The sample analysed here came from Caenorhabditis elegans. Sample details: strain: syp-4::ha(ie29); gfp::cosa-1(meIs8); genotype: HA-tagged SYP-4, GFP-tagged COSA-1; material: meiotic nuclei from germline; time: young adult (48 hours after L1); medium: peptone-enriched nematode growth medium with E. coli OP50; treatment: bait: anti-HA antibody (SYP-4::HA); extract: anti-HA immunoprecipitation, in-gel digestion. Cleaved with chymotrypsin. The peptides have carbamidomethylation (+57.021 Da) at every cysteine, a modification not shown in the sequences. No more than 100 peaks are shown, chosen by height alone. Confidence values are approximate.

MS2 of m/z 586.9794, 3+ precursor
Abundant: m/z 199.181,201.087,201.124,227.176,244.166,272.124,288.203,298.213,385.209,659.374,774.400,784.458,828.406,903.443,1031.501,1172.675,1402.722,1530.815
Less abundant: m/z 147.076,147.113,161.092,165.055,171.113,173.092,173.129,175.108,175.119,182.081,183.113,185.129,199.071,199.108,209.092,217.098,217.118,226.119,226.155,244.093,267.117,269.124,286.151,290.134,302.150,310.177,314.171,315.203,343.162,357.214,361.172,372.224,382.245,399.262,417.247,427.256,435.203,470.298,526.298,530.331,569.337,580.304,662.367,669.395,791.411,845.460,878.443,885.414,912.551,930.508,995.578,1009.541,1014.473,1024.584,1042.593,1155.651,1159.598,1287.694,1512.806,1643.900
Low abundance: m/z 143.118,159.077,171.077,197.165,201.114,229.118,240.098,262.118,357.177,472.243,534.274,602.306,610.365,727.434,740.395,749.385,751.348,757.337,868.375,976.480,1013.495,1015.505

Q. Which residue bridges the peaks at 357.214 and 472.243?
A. Peak-to-peak difference 115.029; matches aspartate (D), residue mass 115.027.

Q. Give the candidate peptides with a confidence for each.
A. DLKDKKQEDELEIR - high, 99%

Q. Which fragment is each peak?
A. 175.119: y1; 201.124: a2; 229.118: b2; 288.203: y2; 357.214: b3; 372.224: int(KDK); 417.247: y3; 472.243: b4; 530.331: y4; 580.304: y9²⁺; 659.374: y5; 774.400: y6; 903.443: y7; 1013.495: y8-H2O; 1014.473: y8-NH3; 1031.501: y8; 1159.598: y9; 1287.694: y10; 1402.722: y11; 1512.806: y12-H2O; 1530.815: y12; 1643.900: y13

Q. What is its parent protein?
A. Succinate--CoA ligase [ADP-forming] subunit beta, mitochondrial (suca-1, P53588), residues 261 to 274.

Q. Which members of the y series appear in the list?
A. y1, y2, y3, y4, y5, y6, y7, y8, y9, y10, y11, y12 and y13.

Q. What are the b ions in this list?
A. b2, b3 and b4.

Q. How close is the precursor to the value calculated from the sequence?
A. The calculated m/z equals 586.9793; accordingly, the error equals +0.2 ppm.